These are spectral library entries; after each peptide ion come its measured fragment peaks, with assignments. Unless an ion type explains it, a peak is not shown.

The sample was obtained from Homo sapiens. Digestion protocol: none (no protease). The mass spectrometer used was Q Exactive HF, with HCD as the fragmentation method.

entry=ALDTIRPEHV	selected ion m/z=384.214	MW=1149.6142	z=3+
pic 86.097 intensité 100.0 <immonium L/I> | pic 110.072 intensité 41.2 <immonium H> | pic 118.087 intensité 3.2 <y1>
pic 157.134 intensité 47.4 <a2> | pic 185.129 intensité 7.8 <b2> | pic 189.087 intensité 4.6 <int DT-CO>
pic 197.129 intensité 3.2 <int TI-H2O> | pic 215.139 intensité 4.7 <int TI> | pic 217.082 intensité 3.0 <int DT>
pic 255.145 intensité 7.7 <y2> | pic 326.693 intensité 4.2 <b6-H2O(2+)> | pic 426.242 intensité 6.6 <y7(2+)>
pic 474.749 intensité 3.0 <y8-H2O(2+)> | pic 483.754 intensité 16.4 <y8(2+)> | pic 540.297 intensité 4.5 <y9(2+)>
Probability correct: 0.99

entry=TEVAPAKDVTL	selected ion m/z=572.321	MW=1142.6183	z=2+
pic 84.045 intensité 4.5 <immonium E-H2O> | pic 84.081 intensité 13.2 <immonium K-NH3> | pic 86.097 intensité 23.9 <immonium L/I>
pic 132.102 intensité 13.8 <y1> | pic 143.118 intensité 3.9 <int VA-CO> | pic 169.097 intensité 3.7 <int AP>
pic 171.113 intensité 3.7 <int VA> | pic 203.103 intensité 46.2 <a2> | pic 231.098 intensité 100.0 <b2>
pic 233.150 intensité 11.5 <y2> | pic 297.192 intensité 13.2 <int PAK> | pic 312.155 intensité 3.0 <b3-H2O>
pic 330.166 intensité 31.6 <b3> | pic 368.229 intensité 3.1 <int APAK> | pic 372.219 intensité 11.5 <y7(2+)>
pic 401.204 intensité 5.0 <b4> | pic 412.220 intensité 9.9 <int PAKD> | pic 511.288 intensité 16.6 <int PAKDV>
pic 575.340 intensité 5.8 <y5> | pic 612.335 intensité 11.4 <int PAKDVT> | pic 743.431 intensité 25.0 <y7>
pic 812.418 intensité 2.8 <b8> | pic 814.467 intensité 8.9 <y8> | pic 911.486 intensité 3.0 <b9>
pic 913.540 intensité 3.3 <y9>
Probability correct: 0.99

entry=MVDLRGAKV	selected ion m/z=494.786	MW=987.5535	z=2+
pic 72.082 intensité 37.4 <immonium V> | pic 84.081 intensité 21.2 <immonium K-NH3> | pic 86.097 intensité 22.0 <immonium L/I>
pic 104.053 intensité 59.7 <immonium M> | pic 118.087 intensité 8.4 <y1> | pic 203.121 intensité 100.0 <a2>
pic 231.116 intensité 16.4 <b2> | pic 246.182 intensité 5.5 <y2> | pic 322.216 intensité 5.6 <y6(2+)>
pic 346.143 intensité 5.8 <b3> | pic 379.729 intensité 4.3 <y7(2+)> | pic 429.265 intensité 6.3 <y8(2+)>
pic 643.426 intensité 16.7 <y6> | pic 715.390 intensité 3.5 <a7> | pic 740.442 intensité 8.3 <y7-H2O>
pic 743.388 intensité 6.6 <b7> | pic 758.453 intensité 42.4 <y7> | pic 857.522 intensité 12.8 <y8>
Probability correct: 0.99